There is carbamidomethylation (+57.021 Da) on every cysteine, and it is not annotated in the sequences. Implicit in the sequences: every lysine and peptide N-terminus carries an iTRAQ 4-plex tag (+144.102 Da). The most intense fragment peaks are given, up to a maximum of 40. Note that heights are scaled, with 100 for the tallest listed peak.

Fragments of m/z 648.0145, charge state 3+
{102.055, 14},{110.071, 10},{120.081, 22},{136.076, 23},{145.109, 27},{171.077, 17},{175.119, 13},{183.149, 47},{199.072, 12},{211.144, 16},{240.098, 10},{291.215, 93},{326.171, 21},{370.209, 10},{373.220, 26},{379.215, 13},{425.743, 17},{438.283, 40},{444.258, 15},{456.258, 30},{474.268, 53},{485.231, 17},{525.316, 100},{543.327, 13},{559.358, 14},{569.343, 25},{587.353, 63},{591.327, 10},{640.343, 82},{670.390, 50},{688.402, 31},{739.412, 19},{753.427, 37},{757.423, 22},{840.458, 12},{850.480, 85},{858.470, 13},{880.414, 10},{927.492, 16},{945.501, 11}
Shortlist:
- LDTLTSTSEPLDSFK (99%)
PTMs: only the fixed ones | Elemental formula: C80[13C]6H140N18[15N]2O30 | Error: +1.6 ppm | Measured neutral mass: 1941.022 Da
Marked peaks: 525.316 y3, 291.215 y1, 850.480 y6, 640.343 y4, 587.353 b4, 474.268 b3, 670.390 b5-H2O, 183.149 int. PL-CO, 438.283 y2, 753.427 y5, 688.402 b5, 456.258 b3-H2O, 145.109 whole tag, 373.220 b2, 569.343 b4-H2O, 757.423 b6-H2O, 120.081 immonium F, 326.171 int. PLD, 425.743 y6^2, 211.144 int. PL, 102.055 immonium E, 559.358 a4, 858.470 b7-H2O, 945.501 b8-H2O

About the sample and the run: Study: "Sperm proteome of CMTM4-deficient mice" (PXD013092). Species of origin: Mus musculus. The sample: material: sperm; itraq mix: Cmtm4 knockout and wild type. Peptides were generated by digestion with trypsin. MS instrument: Q Exactive.